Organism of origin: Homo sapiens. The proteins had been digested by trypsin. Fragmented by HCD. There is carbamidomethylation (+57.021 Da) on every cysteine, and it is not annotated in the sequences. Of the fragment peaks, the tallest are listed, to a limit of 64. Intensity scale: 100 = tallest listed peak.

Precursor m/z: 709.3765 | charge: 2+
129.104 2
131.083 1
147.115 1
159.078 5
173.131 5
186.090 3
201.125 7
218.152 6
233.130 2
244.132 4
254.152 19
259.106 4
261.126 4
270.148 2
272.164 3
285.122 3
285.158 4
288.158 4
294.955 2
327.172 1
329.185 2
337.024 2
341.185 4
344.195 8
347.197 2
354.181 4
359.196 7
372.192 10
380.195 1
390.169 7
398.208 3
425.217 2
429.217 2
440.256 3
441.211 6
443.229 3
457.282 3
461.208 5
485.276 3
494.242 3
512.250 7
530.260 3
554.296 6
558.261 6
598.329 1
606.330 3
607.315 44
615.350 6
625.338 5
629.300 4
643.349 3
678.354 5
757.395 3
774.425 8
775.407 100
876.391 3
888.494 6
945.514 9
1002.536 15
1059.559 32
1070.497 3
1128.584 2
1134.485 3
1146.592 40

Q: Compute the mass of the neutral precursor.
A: 1416.738 Da, i.e. (m/z − 1.00728) × 2.

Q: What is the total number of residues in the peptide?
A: Residues: 15.

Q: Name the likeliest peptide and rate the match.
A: ASISGGGLPAPYQ[Deamidated]AK - 0.99

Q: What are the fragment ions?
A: 129.104 is y1-H2O+, 131.083 is a2+, 147.115 is y1+, 159.078 is b2+, 201.125 is y2-NH3+, 218.152 is y2+, 233.130 is PY-CO internal, 254.152 is b3-H2O+, 259.106 is SGGG internal, 261.126 is PY internal, 270.148 is SIS-H2O internal, 272.164 is b3+, 285.158 is GGGL internal, 288.158 is SIS internal, 329.185 is y3-H2O+, 341.185 is b4-H2O+, 347.197 is y3+, 359.196 is b4+, 390.169 is PYQ[Deamidated] internal, 398.208 is b5-H2O+, 429.217 is PAPY internal, 461.208 is APYQ[Deamidated] internal, 512.250 is b7-H2O+, 530.260 is b7+, 558.261 is PAPYQ[Deamidated] internal, 607.315 is y5+, 615.350 is a8+, 625.338 is b8-H2O+, 629.300 is PAPYQ[Deamidated]A internal, 643.349 is b8+, 678.354 is y6+, 775.407 is y7+, 888.494 is y8+, 945.514 is y9+, 1002.536 is y10+, 1059.559 is y11+, 1128.584 is y12-H2O+, 1146.592 is y12+

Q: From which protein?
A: Carbonic anhydrase 4 (CA4, P22748), residues 98 to 112.

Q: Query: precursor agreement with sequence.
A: theoretical_mz=709.3697; error=+9.6 ppm.

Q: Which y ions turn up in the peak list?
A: y1, y2, y3, y5, y6, y7, y8, y9, y10, y11 and y12.